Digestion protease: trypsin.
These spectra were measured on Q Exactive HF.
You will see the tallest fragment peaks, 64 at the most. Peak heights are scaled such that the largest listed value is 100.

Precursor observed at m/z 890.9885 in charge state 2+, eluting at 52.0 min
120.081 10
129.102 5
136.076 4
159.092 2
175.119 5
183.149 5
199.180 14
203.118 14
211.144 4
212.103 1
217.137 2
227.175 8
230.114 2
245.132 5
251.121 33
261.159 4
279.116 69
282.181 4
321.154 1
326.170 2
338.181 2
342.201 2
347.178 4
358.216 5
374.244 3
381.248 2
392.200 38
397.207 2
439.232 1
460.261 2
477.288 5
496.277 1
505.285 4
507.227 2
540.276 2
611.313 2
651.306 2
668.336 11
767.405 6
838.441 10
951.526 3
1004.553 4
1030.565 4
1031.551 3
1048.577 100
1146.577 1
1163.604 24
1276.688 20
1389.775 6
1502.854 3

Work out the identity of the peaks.
175.119 -> y(1) +R, 338.181 -> y(2) +Y, 439.232 -> y(3) +T, 540.276 -> y(4) +T, 611.313 -> y(5) +A, 668.336 -> y(6) +G, 767.405 -> y(7) +V, 838.441 -> y(8) +A, 951.526 -> y(9) +I, 1048.577 -> y(10) +P, 1163.604 -> y(11) +D, 1276.688 -> y(12) +I, 1389.775 -> y(13) +I, 1502.854 -> y(14) +L, 279.116 -> b(2) +FM, 392.200 -> b(3) +L, 505.285 -> b(4) +I, 321.154 -> y(2)-NH3, 651.306 -> y(6)-NH3, 1030.565 -> y(10)-H2O, 1031.551 -> y(10)-NH3, 1146.577 -> y(11)-NH3, 251.121 -> a(2), 477.288 -> a(4), 183.149 -> int. PI-CO, 199.180 -> int. LI-CO, 211.144 -> int. PI, 212.103 -> int. GAT-H2O, 217.137 -> int. ML-CO, 227.175 -> int. LI, 230.114 -> int. GAT, 245.132 -> int. ML, 282.181 -> int. PIA, 326.170 -> int. IDP, 342.201 -> int. IID, 358.216 -> int. MLI, 381.248 -> int. PIAV, 397.207 -> int. DPIA, 120.081 -> F immonium, 136.076 -> Y immonium

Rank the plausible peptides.
FMLIIDPIAVGATTYR - confident

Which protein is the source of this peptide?
hydroxyethylthiazole kinase (PF3D7_1239600, Q8I527), residues 114 to 129.

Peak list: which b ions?
b2, b3 and b4.

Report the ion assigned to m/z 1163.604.
m/z 1163.604 is due to y(11), that is, the last 11 residues (DPIAVGATTYR), charge 1+.